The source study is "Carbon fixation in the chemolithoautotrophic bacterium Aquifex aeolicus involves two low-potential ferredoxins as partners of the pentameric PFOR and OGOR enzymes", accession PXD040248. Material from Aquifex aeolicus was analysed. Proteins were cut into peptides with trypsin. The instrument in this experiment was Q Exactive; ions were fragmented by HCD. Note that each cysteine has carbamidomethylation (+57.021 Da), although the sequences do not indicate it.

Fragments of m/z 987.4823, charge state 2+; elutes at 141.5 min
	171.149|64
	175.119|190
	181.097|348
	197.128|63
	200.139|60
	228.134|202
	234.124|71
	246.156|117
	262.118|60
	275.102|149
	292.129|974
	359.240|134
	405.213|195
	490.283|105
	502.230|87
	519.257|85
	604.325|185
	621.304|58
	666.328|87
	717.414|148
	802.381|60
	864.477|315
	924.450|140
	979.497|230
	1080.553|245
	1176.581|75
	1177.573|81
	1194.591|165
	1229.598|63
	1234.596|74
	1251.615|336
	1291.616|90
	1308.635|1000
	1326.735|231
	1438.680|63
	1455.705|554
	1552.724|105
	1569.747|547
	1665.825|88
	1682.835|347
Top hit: YQLNFGGNTDFLNMLAR, very high, 99%
Mods: none | Monoisotopic mass: 1972.9465 Da | Intensity explained: 86% | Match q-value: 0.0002 | Protein's organism: Aquifex aeolicus | Peptide ends: one end was not made by the enzyme
Ions assigned: 175.119: y1; 246.156: y2; 359.240: y3; 490.283: y4; 604.325: y5; 717.414: y6; 864.477: y7; 979.497: y8; 1080.553: y9; 1194.591: y10; 1251.615: y11; 1308.635: y12; 1455.705: y13; 1569.747: y14; 1682.835: y15; 292.129: b2; 405.213: b3; 519.257: b4; 666.328: b5; 1176.581: y10-H2O; 1177.573: y10-NH3; 1234.596: y11-NH3; 1291.616: y12-NH3; 1438.680: y13-NH3; 1552.724: y14-NH3; 275.102: b2-NH3; 502.230: b4-NH3; 200.139: int. LN-CO; 228.134: int. LN; 234.124: int. NF-CO; 262.118: int. NF